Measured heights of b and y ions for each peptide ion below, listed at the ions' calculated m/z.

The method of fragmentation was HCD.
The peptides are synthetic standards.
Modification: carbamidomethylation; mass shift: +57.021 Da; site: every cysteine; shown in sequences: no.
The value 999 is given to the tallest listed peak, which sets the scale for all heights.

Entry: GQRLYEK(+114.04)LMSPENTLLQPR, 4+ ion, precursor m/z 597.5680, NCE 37
m/z=175.12; RelativeIntensity=130; ann=y(1)
m/z=186.09; RelativeIntensity=20; ann=b(2)
m/z=272.17; RelativeIntensity=300; ann=y(2)
m/z=342.19; RelativeIntensity=70; ann=b(3)
m/z=400.23; RelativeIntensity=220; ann=y(3)
m/z=455.27; RelativeIntensity=90; ann=b(4)
m/z=495.26; RelativeIntensity=40; ann=b(7)^2+
m/z=513.31; RelativeIntensity=999; ann=y(4)
m/z=551.80; RelativeIntensity=40; ann=b(8)^2+
m/z=618.34; RelativeIntensity=130; ann=b(5)
m/z=626.40; RelativeIntensity=310; ann=y(5)
m/z=727.45; RelativeIntensity=110; ann=y(6)
m/z=747.38; RelativeIntensity=250; ann=b(6)
m/z=841.49; RelativeIntensity=130; ann=y(7)
m/z=970.53; RelativeIntensity=30; ann=y(8)
m/z=989.52; RelativeIntensity=100; ann=b(7)
m/z=1102.60; RelativeIntensity=50; ann=b(8)
m/z=1233.64; RelativeIntensity=80; ann=b(9)
m/z=1320.67; RelativeIntensity=40; ann=b(10)

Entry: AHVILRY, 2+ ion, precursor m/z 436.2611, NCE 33
m/z=182.08; RelativeIntensity=110; ann=y(1)
m/z=209.10; RelativeIntensity=999; ann=b(2)
m/z=308.17; RelativeIntensity=170; ann=b(3)
m/z=338.18; RelativeIntensity=40; ann=y(2)
m/z=345.72; RelativeIntensity=20; ann=b(6)^2+
m/z=400.74; RelativeIntensity=370; ann=y(6)^2+
m/z=421.26; RelativeIntensity=20; ann=b(4)
m/z=451.27; RelativeIntensity=100; ann=y(3)
m/z=564.35; RelativeIntensity=549; ann=y(4)
m/z=663.42; RelativeIntensity=949; ann=y(5)
m/z=800.48; RelativeIntensity=20; ann=y(6)

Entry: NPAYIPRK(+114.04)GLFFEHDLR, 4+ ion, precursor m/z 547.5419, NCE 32
m/z=175.12; RelativeIntensity=80; ann=y(1)
m/z=212.10; RelativeIntensity=160; ann=b(2)
m/z=270.65; RelativeIntensity=190; ann=y(4)^2+
m/z=283.14; RelativeIntensity=70; ann=b(3)
m/z=288.20; RelativeIntensity=659; ann=y(2)
m/z=335.17; RelativeIntensity=30; ann=y(5)^2+
m/z=403.23; RelativeIntensity=130; ann=y(3)
m/z=408.70; RelativeIntensity=110; ann=y(6)^2+
m/z=482.24; RelativeIntensity=100; ann=y(7)^2+
m/z=511.28; RelativeIntensity=20; ann=y(11)^3+
m/z=538.78; RelativeIntensity=50; ann=y(8)^2+
m/z=540.29; RelativeIntensity=300; ann=y(4)
m/z=543.63; RelativeIntensity=909; ann=y(12)^3+
m/z=567.29; RelativeIntensity=20; ann=y(9)^2+
m/z=581.32; RelativeIntensity=300; ann=y(13)^3+
m/z=635.68; RelativeIntensity=300; ann=y(14)^3+
m/z=659.35; RelativeIntensity=210; ann=y(15)^3+
m/z=669.33; RelativeIntensity=220; ann=y(5)
m/z=691.71; RelativeIntensity=60; ann=y(16)^3+
m/z=766.41; RelativeIntensity=30; ann=y(11)^2+
m/z=814.94; RelativeIntensity=999; ann=y(12)^2+
m/z=816.40; RelativeIntensity=250; ann=y(6)
m/z=871.48; RelativeIntensity=180; ann=y(13)^2+
m/z=953.01; RelativeIntensity=80; ann=y(14)^2+
m/z=963.47; RelativeIntensity=100; ann=y(7)
m/z=988.53; RelativeIntensity=40; ann=y(15)^2+

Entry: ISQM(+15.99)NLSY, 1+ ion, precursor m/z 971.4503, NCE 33
m/z=182.08; RelativeIntensity=80; ann=y(1)
m/z=201.12; RelativeIntensity=90; ann=b(2)
m/z=269.11; RelativeIntensity=70; ann=y(2)
m/z=329.18; RelativeIntensity=420; ann=b(3)
m/z=476.22; RelativeIntensity=519; ann=b(4)
m/z=590.26; RelativeIntensity=999; ann=b(5)
m/z=703.34; RelativeIntensity=380; ann=b(6)

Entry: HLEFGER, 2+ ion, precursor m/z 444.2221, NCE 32
m/z=175.12; RelativeIntensity=260; ann=y(1)
m/z=251.15; RelativeIntensity=589; ann=b(2)
m/z=361.18; RelativeIntensity=70; ann=y(3)
m/z=380.19; RelativeIntensity=40; ann=b(3)
m/z=508.25; RelativeIntensity=380; ann=y(4)
m/z=527.26; RelativeIntensity=10; ann=b(4)
m/z=584.28; RelativeIntensity=20; ann=b(5)
m/z=637.29; RelativeIntensity=999; ann=y(5)
m/z=713.33; RelativeIntensity=20; ann=b(6)
m/z=750.38; RelativeIntensity=879; ann=y(6)

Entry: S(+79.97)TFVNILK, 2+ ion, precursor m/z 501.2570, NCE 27
m/z=147.11; RelativeIntensity=270; ann=y(1)
m/z=260.20; RelativeIntensity=160; ann=y(2)
m/z=269.05; RelativeIntensity=30; ann=b(2)
m/z=367.23; RelativeIntensity=310; ann=y(6)^2+
m/z=373.28; RelativeIntensity=50; ann=y(3)
m/z=416.12; RelativeIntensity=40; ann=b(3)
m/z=417.76; RelativeIntensity=20; ann=y(7)^2+
m/z=487.32; RelativeIntensity=360; ann=y(4)
m/z=586.39; RelativeIntensity=999; ann=y(5)
m/z=733.46; RelativeIntensity=779; ann=y(6)
m/z=834.51; RelativeIntensity=210; ann=y(7)

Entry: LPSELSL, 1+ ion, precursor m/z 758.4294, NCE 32
m/z=211.14; RelativeIntensity=190; ann=b(2)
m/z=219.13; RelativeIntensity=80; ann=y(2)
m/z=298.18; RelativeIntensity=130; ann=b(3)
m/z=427.22; RelativeIntensity=999; ann=b(4)
m/z=540.30; RelativeIntensity=250; ann=b(5)
m/z=627.33; RelativeIntensity=160; ann=b(6)
m/z=645.35; RelativeIntensity=270; ann=y(6)

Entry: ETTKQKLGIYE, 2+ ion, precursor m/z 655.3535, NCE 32
m/z=148.06; RelativeIntensity=160; ann=y(1)
m/z=231.10; RelativeIntensity=60; ann=b(2)
m/z=311.12; RelativeIntensity=999; ann=y(2)
m/z=460.24; RelativeIntensity=40; ann=b(4)
m/z=489.78; RelativeIntensity=90; ann=y(8)^2+
m/z=540.31; RelativeIntensity=150; ann=y(9)^2+
m/z=581.83; RelativeIntensity=30; ann=b(10)^2+
m/z=588.30; RelativeIntensity=50; ann=b(5)
m/z=590.83; RelativeIntensity=110; ann=y(10)^2+
m/z=594.31; RelativeIntensity=50; ann=y(5)
m/z=716.39; RelativeIntensity=40; ann=b(6)
m/z=722.41; RelativeIntensity=190; ann=y(6)
m/z=829.48; RelativeIntensity=70; ann=b(7)
m/z=850.47; RelativeIntensity=170; ann=y(7)
m/z=886.50; RelativeIntensity=90; ann=b(8)
m/z=978.56; RelativeIntensity=110; ann=y(8)
m/z=999.58; RelativeIntensity=190; ann=b(9)
m/z=1079.61; RelativeIntensity=80; ann=y(9)

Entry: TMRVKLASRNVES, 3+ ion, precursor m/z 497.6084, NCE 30
m/z=106.05; RelativeIntensity=490; ann=y(1)
m/z=233.10; RelativeIntensity=20; ann=b(2)
m/z=235.09; RelativeIntensity=20; ann=y(2)
m/z=308.68; RelativeIntensity=90; ann=b(5)^2+
m/z=365.23; RelativeIntensity=370; ann=b(6)^2+
m/z=389.20; RelativeIntensity=150; ann=b(3)
m/z=400.74; RelativeIntensity=120; ann=b(7)^2+
m/z=438.23; RelativeIntensity=30; ann=y(8)^2+
m/z=488.26; RelativeIntensity=120; ann=b(4)
m/z=502.28; RelativeIntensity=30; ann=y(9)^2+
m/z=579.33; RelativeIntensity=390; ann=b(10)^2+
m/z=604.30; RelativeIntensity=60; ann=y(5)
m/z=616.36; RelativeIntensity=450; ann=b(5)
m/z=628.87; RelativeIntensity=460; ann=b(11)^2+
m/z=629.86; RelativeIntensity=130; ann=y(11)^2+
m/z=691.34; RelativeIntensity=320; ann=y(6)
m/z=693.39; RelativeIntensity=999; ann=b(12)^2+
m/z=695.39; RelativeIntensity=70; ann=y(12)^2+
m/z=729.44; RelativeIntensity=30; ann=b(6)
m/z=762.37; RelativeIntensity=509; ann=y(7)
m/z=875.46; RelativeIntensity=110; ann=y(8)

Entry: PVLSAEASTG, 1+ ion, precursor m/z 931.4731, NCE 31
m/z=197.13; RelativeIntensity=999; ann=b(2)
m/z=310.21; RelativeIntensity=699; ann=b(3)
m/z=397.24; RelativeIntensity=500; ann=b(4)
m/z=468.28; RelativeIntensity=440; ann=b(5)
m/z=597.32; RelativeIntensity=619; ann=b(6)
m/z=668.36; RelativeIntensity=569; ann=b(7)

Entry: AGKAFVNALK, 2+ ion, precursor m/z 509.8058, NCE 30
m/z=129.07; RelativeIntensity=60; ann=b(2)
m/z=147.11; RelativeIntensity=290; ann=y(1)
m/z=257.16; RelativeIntensity=170; ann=b(3)
m/z=260.20; RelativeIntensity=130; ann=y(2)
m/z=328.20; RelativeIntensity=420; ann=b(4)
m/z=331.23; RelativeIntensity=50; ann=y(3)
m/z=344.69; RelativeIntensity=70; ann=b(7)^2+
m/z=380.21; RelativeIntensity=70; ann=b(8)^2+
m/z=445.28; RelativeIntensity=150; ann=y(4)
m/z=445.78; RelativeIntensity=430; ann=y(8)^2+
m/z=474.29; RelativeIntensity=509; ann=y(9)^2+
m/z=475.27; RelativeIntensity=110; ann=b(5)
m/z=544.35; RelativeIntensity=220; ann=y(5)
m/z=574.33; RelativeIntensity=80; ann=b(6)
m/z=688.38; RelativeIntensity=70; ann=b(7)
m/z=691.41; RelativeIntensity=619; ann=y(6)
m/z=759.41; RelativeIntensity=150; ann=b(8)
m/z=762.45; RelativeIntensity=999; ann=y(7)
m/z=872.50; RelativeIntensity=110; ann=b(9)
m/z=890.55; RelativeIntensity=60; ann=y(8)

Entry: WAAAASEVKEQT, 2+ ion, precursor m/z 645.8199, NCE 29
m/z=120.07; RelativeIntensity=90; ann=y(1)
m/z=248.12; RelativeIntensity=60; ann=y(2)
m/z=258.12; RelativeIntensity=999; ann=b(2)
m/z=329.16; RelativeIntensity=779; ann=b(3)
m/z=377.17; RelativeIntensity=30; ann=y(3)
m/z=400.20; RelativeIntensity=260; ann=b(4)
m/z=471.24; RelativeIntensity=90; ann=b(5)
m/z=505.26; RelativeIntensity=370; ann=y(4)
m/z=522.26; RelativeIntensity=20; ann=b(10)^2+
m/z=558.27; RelativeIntensity=10; ann=b(6)
m/z=604.33; RelativeIntensity=210; ann=y(5)
m/z=687.31; RelativeIntensity=30; ann=b(7)
m/z=733.37; RelativeIntensity=130; ann=y(6)
m/z=786.38; RelativeIntensity=150; ann=b(8)
m/z=820.40; RelativeIntensity=360; ann=y(7)
m/z=891.44; RelativeIntensity=330; ann=y(8)
m/z=914.47; RelativeIntensity=120; ann=b(9)
m/z=962.48; RelativeIntensity=260; ann=y(9)
m/z=1033.52; RelativeIntensity=440; ann=y(10)
m/z=1043.52; RelativeIntensity=50; ann=b(10)
m/z=1104.55; RelativeIntensity=150; ann=y(11)
m/z=1171.57; RelativeIntensity=20; ann=b(11)